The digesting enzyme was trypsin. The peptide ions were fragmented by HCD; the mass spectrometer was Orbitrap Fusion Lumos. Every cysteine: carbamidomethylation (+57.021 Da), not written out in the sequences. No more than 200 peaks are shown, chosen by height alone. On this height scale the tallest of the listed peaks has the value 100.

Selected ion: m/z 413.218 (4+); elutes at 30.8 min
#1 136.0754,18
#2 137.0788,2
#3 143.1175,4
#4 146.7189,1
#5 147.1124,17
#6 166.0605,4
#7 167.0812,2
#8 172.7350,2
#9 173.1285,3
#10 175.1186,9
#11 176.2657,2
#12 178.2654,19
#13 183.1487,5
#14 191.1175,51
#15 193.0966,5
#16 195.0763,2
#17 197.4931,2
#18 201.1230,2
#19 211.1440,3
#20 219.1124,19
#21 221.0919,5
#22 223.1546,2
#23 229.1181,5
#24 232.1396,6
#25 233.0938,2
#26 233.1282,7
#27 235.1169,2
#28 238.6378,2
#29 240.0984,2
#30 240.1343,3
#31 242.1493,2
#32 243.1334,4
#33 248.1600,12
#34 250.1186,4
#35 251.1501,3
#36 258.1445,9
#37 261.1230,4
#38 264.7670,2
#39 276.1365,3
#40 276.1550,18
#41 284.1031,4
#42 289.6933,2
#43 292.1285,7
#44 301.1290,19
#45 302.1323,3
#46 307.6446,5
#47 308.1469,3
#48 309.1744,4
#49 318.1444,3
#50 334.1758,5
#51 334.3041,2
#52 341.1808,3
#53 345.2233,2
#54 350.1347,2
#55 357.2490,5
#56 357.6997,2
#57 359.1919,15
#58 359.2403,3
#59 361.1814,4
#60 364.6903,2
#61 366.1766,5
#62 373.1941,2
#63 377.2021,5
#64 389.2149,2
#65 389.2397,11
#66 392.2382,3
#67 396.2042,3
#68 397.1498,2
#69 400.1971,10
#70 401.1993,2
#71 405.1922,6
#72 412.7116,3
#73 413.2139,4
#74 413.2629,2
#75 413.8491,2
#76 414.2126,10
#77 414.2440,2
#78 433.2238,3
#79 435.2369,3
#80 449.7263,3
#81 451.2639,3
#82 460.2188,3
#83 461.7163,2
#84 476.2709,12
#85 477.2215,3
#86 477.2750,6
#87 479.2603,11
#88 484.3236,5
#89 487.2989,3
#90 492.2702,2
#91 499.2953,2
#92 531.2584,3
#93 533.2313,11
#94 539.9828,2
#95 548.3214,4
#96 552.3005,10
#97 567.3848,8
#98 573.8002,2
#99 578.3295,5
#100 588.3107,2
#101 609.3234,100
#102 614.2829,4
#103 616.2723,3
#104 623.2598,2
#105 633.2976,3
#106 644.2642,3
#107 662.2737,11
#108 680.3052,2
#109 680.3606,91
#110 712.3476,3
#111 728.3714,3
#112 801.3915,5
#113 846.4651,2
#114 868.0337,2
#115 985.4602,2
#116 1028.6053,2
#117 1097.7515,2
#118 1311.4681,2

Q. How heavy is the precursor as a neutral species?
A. 1648.843 Da, i.e. (m/z − 1.00728) × 4.

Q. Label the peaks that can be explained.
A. y1 (147.11), y2 (248.16), y3 (377.20), y4 (476.27), y4++ (238.64), b2 (301.13), b3 (400.20), b5 (616.27), b9++ (531.26), y3-H2O (359.19), y10-NH3++ (573.80), imm Y (136.08), imm Y M+1 (137.08), b2 M+1 (302.13), b3 M+1 (401.20), y4 M+1 (477.28)

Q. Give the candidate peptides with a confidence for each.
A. YHVSEKPYGIVETK (confidence 99%)
Probable co-eluting peptide: HIDLVEGDEGR/3 at m/z 413.87, with y1 (175.12), y2 (232.14), b2 (251.15), y3 (361.18), b3 (366.18), b4 (479.26), y5 (533.23), b5 (578.33), y6 (662.27)